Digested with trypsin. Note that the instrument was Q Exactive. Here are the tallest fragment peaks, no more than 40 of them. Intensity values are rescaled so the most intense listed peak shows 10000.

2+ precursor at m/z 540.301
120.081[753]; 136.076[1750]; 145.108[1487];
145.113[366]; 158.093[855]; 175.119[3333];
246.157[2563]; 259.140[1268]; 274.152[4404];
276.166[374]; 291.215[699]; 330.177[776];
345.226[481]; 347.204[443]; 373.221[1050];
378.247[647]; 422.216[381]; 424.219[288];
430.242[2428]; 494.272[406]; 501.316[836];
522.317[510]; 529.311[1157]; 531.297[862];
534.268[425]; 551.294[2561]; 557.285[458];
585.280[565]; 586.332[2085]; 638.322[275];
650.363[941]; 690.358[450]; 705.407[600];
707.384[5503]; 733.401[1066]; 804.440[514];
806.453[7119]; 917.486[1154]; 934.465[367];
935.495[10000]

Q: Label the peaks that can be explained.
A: imm(F) 120.081, cleaved tag 145.108, y1-17 158.093, y1 175.119, a1 246.157, y2-17 259.140, b1 274.152, y2 276.166, y3-17 330.177, a2 345.226, y3 347.204, b2 373.221, b3 430.242, y4 494.272, a4 501.316, b4 529.311, prec-18^2 531.297, y5-17 534.268, y5 551.294, b5 586.332, y6 650.363, y7-17 690.358, a6 705.407, y7 707.384, b6 733.401, b7 804.440, y8 806.453

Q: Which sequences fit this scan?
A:
1) [iTRAQ4plex]-EVGVGFATR: high

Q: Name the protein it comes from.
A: Fatty acid-binding protein, adipocyte (Fabp4, P04117), residues 23 to 31.

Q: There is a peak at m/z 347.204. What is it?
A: It is y3 at m/z 347.204: the last 3 residues (ATR), charge 1+.